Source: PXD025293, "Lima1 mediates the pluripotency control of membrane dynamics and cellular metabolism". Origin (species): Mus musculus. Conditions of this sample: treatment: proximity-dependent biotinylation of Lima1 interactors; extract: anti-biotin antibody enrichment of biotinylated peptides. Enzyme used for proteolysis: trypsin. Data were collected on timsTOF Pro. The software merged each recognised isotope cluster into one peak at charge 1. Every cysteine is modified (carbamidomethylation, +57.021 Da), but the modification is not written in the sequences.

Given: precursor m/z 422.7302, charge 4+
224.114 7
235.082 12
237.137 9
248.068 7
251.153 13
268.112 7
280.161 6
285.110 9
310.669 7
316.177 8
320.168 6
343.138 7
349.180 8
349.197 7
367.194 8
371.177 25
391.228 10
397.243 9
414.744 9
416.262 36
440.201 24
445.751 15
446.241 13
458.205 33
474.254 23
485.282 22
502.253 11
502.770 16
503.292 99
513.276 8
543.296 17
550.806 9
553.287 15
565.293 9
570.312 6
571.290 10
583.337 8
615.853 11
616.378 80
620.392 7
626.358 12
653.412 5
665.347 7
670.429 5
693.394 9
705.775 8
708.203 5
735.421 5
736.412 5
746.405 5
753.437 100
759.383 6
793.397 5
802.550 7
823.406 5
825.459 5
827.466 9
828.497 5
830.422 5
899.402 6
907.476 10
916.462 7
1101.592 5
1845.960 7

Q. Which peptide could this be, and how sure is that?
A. PLCSLINHHLSGLAR
Confidence in the match: high
Alternatives: none found

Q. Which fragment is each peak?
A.
int. CS 248.068
b3 371.177
y4 416.262
b4-H2O 440.201
y8^2 445.751
b4 458.205
y5-H2O 485.282
int. INHH 502.253
y9^2 502.770
y5 503.292
a5 543.296
y10-NH3^2 550.806
b5-H2O 553.287
b5 571.290
y11^2 615.853
y6 616.378
b12^2 665.347
y7-H2O 735.421
y7-NH3 736.412
y7 753.437

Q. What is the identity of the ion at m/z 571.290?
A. m/z: 571.290 | Ion: b5 | Description: the first 5 residues (PLCSL), charge 1+

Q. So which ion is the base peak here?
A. That's y7 at m/z 753.437, in other words the last 7 residues (HLSGLAR), charge 1+.

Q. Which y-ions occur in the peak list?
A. y4, y5, y6, y7, y8, y9 and y11.